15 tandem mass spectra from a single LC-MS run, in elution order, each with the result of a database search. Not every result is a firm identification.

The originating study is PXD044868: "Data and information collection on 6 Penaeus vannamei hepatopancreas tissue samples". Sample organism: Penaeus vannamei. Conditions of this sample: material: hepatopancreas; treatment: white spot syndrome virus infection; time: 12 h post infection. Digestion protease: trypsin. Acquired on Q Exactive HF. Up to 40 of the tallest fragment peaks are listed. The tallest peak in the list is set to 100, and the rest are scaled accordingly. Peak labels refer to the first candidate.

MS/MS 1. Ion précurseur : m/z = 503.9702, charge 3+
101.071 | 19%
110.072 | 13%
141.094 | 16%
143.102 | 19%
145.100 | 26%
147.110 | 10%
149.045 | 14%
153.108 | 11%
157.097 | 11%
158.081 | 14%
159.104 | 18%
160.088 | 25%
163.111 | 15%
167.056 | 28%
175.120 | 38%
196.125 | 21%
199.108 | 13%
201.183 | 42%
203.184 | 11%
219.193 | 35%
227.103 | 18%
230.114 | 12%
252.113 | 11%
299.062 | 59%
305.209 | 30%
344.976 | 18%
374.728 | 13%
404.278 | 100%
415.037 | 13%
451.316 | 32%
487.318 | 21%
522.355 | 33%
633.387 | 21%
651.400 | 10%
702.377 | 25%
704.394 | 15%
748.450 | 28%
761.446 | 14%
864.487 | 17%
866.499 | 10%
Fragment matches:
imm Q 101.071
intact tag 305.209
y4 2+ 374.728
b1 404.278
y1 451.316
b2-H2O 487.318
y2 522.355
b3 633.387
y3 651.400
y4 748.450
b4 761.446
Ranking:
- (+304.21)-VTQQPEAK(+304.21) picked at isotope +1: 99%
Modified residues: an iTRAQ 8-plex tag on the N-terminus and an iTRAQ 8-plex tag on K8
Formula: C52[13C]14H113N17[15N]2O20
Share of listed intensity explained: 36%

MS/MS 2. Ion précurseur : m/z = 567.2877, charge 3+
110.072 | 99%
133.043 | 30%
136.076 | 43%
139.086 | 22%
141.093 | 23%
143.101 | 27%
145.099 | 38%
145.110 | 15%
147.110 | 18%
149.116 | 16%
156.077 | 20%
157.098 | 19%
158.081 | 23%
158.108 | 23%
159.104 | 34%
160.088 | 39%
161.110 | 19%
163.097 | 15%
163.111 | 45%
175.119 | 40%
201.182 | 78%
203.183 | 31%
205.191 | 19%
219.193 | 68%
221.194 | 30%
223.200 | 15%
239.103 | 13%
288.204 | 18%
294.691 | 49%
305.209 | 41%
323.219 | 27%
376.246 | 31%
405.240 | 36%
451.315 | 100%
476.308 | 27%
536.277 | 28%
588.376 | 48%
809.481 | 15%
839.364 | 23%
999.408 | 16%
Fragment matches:
imm H 110.072
imm C(cam) 133.043
y2 2+ 294.691
intact tag 305.209
b1 376.246
y1 451.315
b2 536.277
y2 588.376
b4 839.364
Ranking:
- (+304.21)-AC(+57.02)C(+71.04)EC(+57.02)LHK(+304.21): 75%

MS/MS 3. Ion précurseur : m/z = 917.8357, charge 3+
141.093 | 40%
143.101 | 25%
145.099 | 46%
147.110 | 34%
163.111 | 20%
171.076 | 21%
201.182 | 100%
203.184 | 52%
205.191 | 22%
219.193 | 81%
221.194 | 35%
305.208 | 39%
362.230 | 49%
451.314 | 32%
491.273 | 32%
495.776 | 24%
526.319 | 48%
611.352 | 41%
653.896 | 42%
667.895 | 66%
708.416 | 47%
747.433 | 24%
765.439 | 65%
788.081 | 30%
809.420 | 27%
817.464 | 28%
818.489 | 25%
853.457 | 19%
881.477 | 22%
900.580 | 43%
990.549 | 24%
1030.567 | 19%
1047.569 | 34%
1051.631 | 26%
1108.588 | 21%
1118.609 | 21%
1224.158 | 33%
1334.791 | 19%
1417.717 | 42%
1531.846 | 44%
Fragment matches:
int. P(+15.99)G 171.076
b1 362.230
y1 451.314
b2 491.273
y7 2+ 495.776
b5 2+ 526.319
b7 2+ 611.352
b8 2+ 667.895
y4 708.416
y5-H2O 747.433
y5 765.439
b13 2+ 881.477
y7 990.549
y8 1047.569
b5 1051.631
y9 1118.609
b8 1334.791
y12 1417.717
Ranking:
- (+304.21)-GEAGK(+304.21)P(+15.99)GIP(+15.99)GEAGPQGP(+15.99)SGK(+304.21): 75%

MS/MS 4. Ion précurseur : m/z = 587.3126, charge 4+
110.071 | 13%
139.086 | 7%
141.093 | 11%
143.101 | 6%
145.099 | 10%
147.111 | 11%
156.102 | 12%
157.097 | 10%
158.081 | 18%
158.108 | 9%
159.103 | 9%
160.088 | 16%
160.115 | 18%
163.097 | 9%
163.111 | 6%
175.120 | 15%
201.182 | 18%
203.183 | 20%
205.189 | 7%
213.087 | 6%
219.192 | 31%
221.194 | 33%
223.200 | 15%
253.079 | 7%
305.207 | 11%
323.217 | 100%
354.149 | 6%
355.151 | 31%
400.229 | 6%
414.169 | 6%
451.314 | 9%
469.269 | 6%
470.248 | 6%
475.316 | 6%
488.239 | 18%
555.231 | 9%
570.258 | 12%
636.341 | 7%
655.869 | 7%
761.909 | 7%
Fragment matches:
y1 175.120
y3 400.229
b3 636.341
y8 2+ 655.869
y10 2+ 761.909
Ranking:
- (+304.21)-TTETSPDFETTK(+304.21)PQR: 65%

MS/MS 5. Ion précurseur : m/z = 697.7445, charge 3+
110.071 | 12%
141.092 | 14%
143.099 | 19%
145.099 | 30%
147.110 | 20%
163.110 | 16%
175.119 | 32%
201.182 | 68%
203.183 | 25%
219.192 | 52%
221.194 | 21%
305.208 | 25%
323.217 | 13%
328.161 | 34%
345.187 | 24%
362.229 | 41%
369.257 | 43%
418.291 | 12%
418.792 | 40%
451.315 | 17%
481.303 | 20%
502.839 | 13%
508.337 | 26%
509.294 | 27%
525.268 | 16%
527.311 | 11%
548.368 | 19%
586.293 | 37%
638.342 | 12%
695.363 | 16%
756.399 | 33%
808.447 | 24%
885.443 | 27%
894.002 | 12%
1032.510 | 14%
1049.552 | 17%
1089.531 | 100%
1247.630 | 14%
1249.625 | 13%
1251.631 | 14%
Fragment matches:
intact tag 305.208
b1 2+ 369.257
b2 2+ 418.792
y1 451.315
b4 2+ 502.839
y2 508.337
Ranking:
- (+304.21)-K(+304.21)VPAFESTDGK(+304.21): 75%

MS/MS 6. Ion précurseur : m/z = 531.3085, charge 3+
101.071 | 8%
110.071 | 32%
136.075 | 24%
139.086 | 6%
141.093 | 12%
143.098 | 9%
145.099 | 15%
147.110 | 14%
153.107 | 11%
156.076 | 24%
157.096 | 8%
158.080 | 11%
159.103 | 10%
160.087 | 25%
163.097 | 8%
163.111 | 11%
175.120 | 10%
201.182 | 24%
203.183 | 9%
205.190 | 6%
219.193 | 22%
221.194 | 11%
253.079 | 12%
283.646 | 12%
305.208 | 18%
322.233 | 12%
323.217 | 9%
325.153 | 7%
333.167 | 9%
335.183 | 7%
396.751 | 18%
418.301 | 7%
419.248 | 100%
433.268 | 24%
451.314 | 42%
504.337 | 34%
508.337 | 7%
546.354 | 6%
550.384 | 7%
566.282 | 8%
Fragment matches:
imm Q 101.071
imm Y 136.075
b1 419.248
y1 451.314
y2 550.384
b2 566.282
Ranking:
- (+304.21)-NM(+15.99)LQAYVK(+304.21) picked at isotope +1: 95%
Modified residues: an iTRAQ 8-plex tag on the N-terminus, oxidation on M2 and an iTRAQ 8-plex tag on K8
Formula: C57[13C]14H119N17[15N]2O19S
Share of listed intensity explained: 29%

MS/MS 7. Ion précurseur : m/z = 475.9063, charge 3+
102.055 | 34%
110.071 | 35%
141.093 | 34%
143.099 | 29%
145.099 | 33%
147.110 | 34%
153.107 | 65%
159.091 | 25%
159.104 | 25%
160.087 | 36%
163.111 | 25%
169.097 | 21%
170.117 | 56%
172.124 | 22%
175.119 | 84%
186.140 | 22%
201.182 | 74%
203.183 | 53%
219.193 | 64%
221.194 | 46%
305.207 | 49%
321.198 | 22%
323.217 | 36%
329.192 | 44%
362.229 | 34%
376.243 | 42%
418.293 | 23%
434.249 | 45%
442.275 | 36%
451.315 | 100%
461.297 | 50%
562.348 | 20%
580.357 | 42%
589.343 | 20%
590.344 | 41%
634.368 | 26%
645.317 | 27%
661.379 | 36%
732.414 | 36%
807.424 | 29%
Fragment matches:
imm E 102.055
y1 175.119
y3 329.192
b1 434.249
y4 442.275
y5 589.343
Ranking:
- (+304.21)-EC(+57.02)ENFLGPR: 80%

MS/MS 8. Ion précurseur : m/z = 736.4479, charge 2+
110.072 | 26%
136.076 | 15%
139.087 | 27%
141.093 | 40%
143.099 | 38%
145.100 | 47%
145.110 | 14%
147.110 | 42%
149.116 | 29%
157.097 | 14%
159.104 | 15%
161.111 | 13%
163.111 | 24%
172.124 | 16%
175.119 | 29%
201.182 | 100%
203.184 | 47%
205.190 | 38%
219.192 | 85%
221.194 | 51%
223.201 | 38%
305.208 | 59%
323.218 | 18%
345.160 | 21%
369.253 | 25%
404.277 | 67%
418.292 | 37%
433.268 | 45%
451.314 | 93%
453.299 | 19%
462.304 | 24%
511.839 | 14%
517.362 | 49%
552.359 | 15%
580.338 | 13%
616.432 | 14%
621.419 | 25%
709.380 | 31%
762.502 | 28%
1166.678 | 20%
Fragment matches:
b1 433.268
y1 451.314
y2 552.359
b2 580.338
b3 709.380
y4 762.502
Ranking:
- (+304.21)-QFEPLTK(+304.21) picked at isotope +1: 98%
Modified residues: an iTRAQ 8-plex tag on the N-terminus and an iTRAQ 8-plex tag on K7
Formula: C54[13C]14H111N15[15N]2O18
Share of listed intensity explained: 17%

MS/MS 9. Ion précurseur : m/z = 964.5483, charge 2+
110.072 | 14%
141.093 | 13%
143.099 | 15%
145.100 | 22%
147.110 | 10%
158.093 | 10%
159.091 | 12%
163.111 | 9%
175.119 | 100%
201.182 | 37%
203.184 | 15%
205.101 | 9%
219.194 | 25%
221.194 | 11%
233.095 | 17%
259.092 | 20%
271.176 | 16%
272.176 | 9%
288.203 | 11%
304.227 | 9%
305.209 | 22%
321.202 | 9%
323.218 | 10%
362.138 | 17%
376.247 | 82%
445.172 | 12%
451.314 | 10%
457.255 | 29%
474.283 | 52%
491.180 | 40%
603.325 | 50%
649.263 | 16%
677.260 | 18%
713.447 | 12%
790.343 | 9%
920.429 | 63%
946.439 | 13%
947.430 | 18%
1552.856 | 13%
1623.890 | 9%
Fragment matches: nothing assigned
Ranking: no confident match

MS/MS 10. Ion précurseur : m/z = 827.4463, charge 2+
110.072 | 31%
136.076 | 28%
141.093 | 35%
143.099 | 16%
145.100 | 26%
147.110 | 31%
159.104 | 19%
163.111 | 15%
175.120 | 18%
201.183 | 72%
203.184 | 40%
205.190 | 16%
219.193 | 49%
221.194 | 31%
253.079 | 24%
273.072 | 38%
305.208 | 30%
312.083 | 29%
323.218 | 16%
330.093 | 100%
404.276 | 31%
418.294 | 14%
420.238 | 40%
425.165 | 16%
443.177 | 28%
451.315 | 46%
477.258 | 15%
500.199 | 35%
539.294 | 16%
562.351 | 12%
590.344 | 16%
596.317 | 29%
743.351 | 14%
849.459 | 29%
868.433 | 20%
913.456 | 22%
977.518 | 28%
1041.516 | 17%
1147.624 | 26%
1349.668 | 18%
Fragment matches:
imm Y 136.076
b1 420.238
y1 451.315
b2 477.258
a3 562.351
b3 590.344
b5 868.433
Ranking:
- (+304.21)-DGIYDMGFK(+304.21): 99%
Modified residues: an iTRAQ 8-plex tag on the N-terminus and an iTRAQ 8-plex tag on K9
Formula: C61[13C]14H116N16[15N]2O21S
Share of listed intensity explained: 16%

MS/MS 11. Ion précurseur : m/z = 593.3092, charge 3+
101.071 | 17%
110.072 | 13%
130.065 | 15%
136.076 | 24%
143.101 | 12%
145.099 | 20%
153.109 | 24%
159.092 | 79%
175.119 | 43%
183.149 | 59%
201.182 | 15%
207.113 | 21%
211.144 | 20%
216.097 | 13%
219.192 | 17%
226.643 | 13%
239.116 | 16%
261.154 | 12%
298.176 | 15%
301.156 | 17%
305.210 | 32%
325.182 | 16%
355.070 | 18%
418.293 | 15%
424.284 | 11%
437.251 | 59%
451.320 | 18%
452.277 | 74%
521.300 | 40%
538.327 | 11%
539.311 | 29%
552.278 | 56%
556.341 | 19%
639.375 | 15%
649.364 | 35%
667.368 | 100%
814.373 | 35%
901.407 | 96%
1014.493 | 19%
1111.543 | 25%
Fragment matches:
imm Q 101.071
imm Y 136.076
y1 175.119
int. PL-CO 183.149
int. PL 211.144
int. SQ 216.097
int. PLS 298.176
a1 424.284
y3 437.251
b1 452.277
b2-H2O 521.300
b2 539.311
y4 552.278
a3 639.375
b3-H2O 649.364
b3 667.368
y6 814.373
y7 901.407
y8 1014.493
y9 1111.543
Ranking:
- (+304.21)-FSQPLSFN(+0.98)DYVR: 99%
Modified residues: an iTRAQ 8-plex tag on the N-terminus and deamidation on N8
Formula: C75[13C]7H120N19[15N]O24
Share of listed intensity explained: 66%

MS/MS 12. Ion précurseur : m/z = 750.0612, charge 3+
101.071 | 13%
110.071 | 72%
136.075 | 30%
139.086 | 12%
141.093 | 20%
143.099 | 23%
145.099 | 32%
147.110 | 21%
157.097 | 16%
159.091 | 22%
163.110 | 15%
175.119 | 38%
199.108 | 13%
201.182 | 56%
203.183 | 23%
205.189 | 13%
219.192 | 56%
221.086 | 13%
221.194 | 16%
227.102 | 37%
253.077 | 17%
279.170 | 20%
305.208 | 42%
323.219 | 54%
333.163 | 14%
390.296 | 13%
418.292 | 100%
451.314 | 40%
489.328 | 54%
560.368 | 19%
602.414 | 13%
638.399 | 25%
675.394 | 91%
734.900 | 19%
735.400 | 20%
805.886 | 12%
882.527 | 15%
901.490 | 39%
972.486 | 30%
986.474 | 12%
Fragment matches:
y1 175.119
y6 638.399
y13 2+ 734.900
y13 2+ isotope 735.400
y8 882.527
Ranking:
- (+304.21)-SLC(+57.02)DSIRDDMLPPLGVR: 70%

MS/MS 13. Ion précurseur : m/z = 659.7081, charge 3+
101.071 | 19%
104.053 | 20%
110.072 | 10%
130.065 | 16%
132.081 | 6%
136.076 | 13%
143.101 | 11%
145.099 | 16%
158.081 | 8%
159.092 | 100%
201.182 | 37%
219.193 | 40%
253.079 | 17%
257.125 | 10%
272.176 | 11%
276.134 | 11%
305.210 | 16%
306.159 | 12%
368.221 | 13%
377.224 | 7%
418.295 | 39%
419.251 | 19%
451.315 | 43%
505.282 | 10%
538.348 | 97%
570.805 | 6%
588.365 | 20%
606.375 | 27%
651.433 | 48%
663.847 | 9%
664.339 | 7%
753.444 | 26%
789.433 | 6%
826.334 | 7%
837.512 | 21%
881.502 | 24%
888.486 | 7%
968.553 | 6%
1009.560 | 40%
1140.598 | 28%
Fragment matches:
imm Q 101.071
imm M 104.053
imm W 159.092
int. QQ 257.125
int. FQ 276.134
intact tag 305.210
b1 418.295
y1 451.315
y2 538.348
b3-H2O 588.365
b3 606.375
y3 651.433
b4 753.444
y4 837.512
b5 881.502
y5 968.553
b6 1009.560
b7 1140.598
Ranking:
- (+304.21)-LSTFQQMWISK(+304.21): 99%
Modified residues: an iTRAQ 8-plex tag on the N-terminus and an iTRAQ 8-plex tag on K11
Formula: C77[13C]14H145N21[15N]2O23S
Share of listed intensity explained: 67%

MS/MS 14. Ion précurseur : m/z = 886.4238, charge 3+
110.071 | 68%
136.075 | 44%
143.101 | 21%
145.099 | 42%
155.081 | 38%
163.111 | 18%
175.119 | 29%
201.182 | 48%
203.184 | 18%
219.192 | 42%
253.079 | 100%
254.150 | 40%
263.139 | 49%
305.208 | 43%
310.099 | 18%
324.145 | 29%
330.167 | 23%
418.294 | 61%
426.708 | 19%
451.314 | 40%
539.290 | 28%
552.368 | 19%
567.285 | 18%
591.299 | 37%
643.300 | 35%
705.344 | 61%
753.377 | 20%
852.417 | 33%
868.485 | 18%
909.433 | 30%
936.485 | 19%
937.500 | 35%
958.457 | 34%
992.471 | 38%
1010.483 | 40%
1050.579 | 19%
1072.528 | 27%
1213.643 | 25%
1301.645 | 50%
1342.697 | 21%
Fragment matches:
imm H 110.071
imm Y 136.075
y2 263.139
b3 591.299
y5 643.300
b4 705.344
b5 852.417
b6 909.433
b7-H2O 992.471
b7 1010.483
y10 1072.528
Ranking:
- (+304.21)-GNDNFGTLGNQYGGTTLHWGPF: 90%
Modified residues: an iTRAQ 8-plex tag on the N-terminus
Formula: C113[13C]7H169N32[15N]O36
Share of listed intensity explained: 33%

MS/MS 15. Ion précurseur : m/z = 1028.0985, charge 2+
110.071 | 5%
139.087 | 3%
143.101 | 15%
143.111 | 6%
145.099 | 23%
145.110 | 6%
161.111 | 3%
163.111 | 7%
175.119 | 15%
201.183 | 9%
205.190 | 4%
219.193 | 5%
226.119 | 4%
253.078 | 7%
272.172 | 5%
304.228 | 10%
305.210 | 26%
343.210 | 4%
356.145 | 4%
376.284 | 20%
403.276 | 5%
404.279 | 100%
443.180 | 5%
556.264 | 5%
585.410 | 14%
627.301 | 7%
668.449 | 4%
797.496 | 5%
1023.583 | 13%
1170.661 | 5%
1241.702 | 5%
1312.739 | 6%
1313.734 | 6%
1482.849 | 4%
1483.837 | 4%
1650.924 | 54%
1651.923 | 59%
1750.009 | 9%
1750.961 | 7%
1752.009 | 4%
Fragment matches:
y1 175.119
int. PAG 226.119
y2 272.172
y3 343.210
int. PEE 356.145
a1 376.284
b1 404.279
y6 668.449
y7 797.496
y9 1023.583
y10 1170.661
y11 1241.702
y12 1312.739
y12 isotope 1313.734
y14 1482.849
y16 1650.924
y16 isotope 1651.923
Ranking:
- (+304.21)-VPAGLAAFPEEVLLAPR picked at isotope +1: 99%
Modified residues: an iTRAQ 8-plex tag on the N-terminus
Formula: C89[13C]7H156N23[15N]O25
Share of listed intensity explained: 62%